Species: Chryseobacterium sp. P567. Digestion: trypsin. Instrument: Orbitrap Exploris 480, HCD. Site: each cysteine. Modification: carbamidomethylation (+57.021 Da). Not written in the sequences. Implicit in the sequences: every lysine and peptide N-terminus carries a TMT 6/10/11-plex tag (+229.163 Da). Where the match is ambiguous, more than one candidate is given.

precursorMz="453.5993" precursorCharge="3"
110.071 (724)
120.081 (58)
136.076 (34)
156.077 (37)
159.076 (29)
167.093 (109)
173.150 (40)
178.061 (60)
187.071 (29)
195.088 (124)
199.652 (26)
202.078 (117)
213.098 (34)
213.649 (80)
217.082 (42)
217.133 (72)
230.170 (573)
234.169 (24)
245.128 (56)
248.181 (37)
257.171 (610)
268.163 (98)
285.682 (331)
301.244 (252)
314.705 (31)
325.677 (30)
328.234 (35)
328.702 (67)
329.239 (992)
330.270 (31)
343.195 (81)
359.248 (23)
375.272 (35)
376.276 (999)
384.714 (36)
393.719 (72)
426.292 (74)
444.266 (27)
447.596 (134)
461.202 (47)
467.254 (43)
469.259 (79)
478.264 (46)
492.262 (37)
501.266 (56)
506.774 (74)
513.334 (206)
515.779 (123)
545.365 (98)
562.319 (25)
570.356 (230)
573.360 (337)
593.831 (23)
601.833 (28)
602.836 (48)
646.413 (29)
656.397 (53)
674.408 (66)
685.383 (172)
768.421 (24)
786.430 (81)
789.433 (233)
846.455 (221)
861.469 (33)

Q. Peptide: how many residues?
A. Its length is 8 residues.

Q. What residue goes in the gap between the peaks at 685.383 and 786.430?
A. Observed difference: 101.047. Matching residue: threonine (T). Residue mass: 101.048.

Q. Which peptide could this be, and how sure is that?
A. VPFTDGHK
Assignment confidence: 0.99

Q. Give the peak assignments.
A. 376.276: y1, 329.239: b1, 110.071: Imm-H, 257.171: y2++, 230.170: tag ion, 573.360: b3, 285.682: y3++, 301.244: a1, 789.433: b5, 570.356: y3, 846.455: b6, 513.334: y2, 685.383: y4, 447.596: precursor-H2O+++, 195.088: int. GH, 515.779: y7++, 167.093: int. GH-CO, 545.365: a3, 343.195: y4++, 786.430: y5, 506.774: y7-H2O++, 426.292: b2, 217.133: int. PF-CO, 393.719: y5++, 674.408: b4, 120.081: Imm-F, 245.128: int. PF, 656.397: b4-H2O, 461.202: int. PFTD, 467.254: y6++, 217.082: int. TD, 492.262: b7++, 384.714: y5-H2O++, 646.413: a4, 768.421: y5-H2O, 359.248: y1-NH3

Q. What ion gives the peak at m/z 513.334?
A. It is y2 at m/z 513.334: the last 2 residues (HK), charge 1+.

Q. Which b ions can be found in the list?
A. b1, b2, b3, b4, b5, b6 and b7.